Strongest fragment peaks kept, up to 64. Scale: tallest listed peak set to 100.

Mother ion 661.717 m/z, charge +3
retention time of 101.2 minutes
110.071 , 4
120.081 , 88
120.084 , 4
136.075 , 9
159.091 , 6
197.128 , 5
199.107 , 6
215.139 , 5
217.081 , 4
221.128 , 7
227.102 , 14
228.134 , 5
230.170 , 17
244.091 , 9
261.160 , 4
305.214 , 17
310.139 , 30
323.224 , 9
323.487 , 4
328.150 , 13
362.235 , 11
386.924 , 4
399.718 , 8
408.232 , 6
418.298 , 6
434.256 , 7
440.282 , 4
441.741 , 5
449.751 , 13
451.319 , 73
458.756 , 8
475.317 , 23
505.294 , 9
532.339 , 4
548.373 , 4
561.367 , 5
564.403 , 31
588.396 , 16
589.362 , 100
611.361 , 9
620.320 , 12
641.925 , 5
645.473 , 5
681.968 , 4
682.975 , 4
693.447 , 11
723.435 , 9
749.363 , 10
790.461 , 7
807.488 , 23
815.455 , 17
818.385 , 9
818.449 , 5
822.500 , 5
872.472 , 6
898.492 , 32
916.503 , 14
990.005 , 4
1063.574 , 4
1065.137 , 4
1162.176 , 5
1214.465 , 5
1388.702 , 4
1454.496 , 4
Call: (+304.21)-GINPETFLNEIK(+304.21) [99%]
Modified residues: a TMTpro tag on the N-terminus and a TMTpro tag on K12 | Formula: C78[13C]14H149N17[15N]4O26 | Monoisotopic mass: 1982.1334 Da | Source protein: Integrin alpha-11 (ITGA11, Q9UKX5) | Position in protein: 307-318 | Organism: Homo sapiens | Stretches of unproven order: P4-E5
Peak annotations:
ion	m/z
imm(F)	120.081
PE-CO internal	199.107
PE internal	227.102
IN internal	228.134
NE internal	244.091
FL internal	261.160
tag ion	305.214
PET-H2O internal	310.139
PET internal	328.150
b1	362.235
y1	451.319
b2	475.317
a3	561.367
y2	564.403
b3	589.362
y3	693.447
y4-NH3	790.461
y4	807.488
b5	815.455
b6-H2O	898.492
b6	916.503
b7	1063.574

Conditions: The sample originates from Homo sapiens. Digestion protease: trypsin. These are HCD spectra acquired on Orbitrap Exploris 480.